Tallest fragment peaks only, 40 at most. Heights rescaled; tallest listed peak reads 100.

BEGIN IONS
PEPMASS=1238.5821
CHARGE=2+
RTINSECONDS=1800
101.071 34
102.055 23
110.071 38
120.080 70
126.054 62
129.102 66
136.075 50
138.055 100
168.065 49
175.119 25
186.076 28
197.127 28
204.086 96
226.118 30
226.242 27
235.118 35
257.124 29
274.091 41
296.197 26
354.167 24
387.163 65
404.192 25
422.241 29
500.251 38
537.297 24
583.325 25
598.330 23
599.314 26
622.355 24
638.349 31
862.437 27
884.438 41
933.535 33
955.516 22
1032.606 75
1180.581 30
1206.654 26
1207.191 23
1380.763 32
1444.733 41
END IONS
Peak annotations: 422.24 [y3 +FQK], 622.36 [y5 +TV], 1180.58 [y11], 257.12 [b2 +QQ], 404.19 [b3 +F], 129.10 [y1-H2O], 387.16 [b3-NH3], 500.25 [b4-NH3], 598.33 [b5-H2O], 599.31 [b5-NH3], 101.07 [a1], 102.06 [imm E], 120.08 [imm F], 136.08 [imm Y]
Proposed peptide: QQFLVYC[Carbamidomethyl]EIDGSGNGWTVFQK, 90%
Mods: carbamidomethylation on C7
Elemental formula: C112H162N28O34S
Theoretical neutral mass: 2475.1529 Da
Precursor mass error: -1.3 ppm
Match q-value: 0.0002
Species: Homo sapiens
Residues whose order the peaks leave open: L4-D10, G11-W16, T17-V18, F19-K21

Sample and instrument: Digestion enzyme: trypsin. Analysis was carried out on Orbitrap Exploris 480.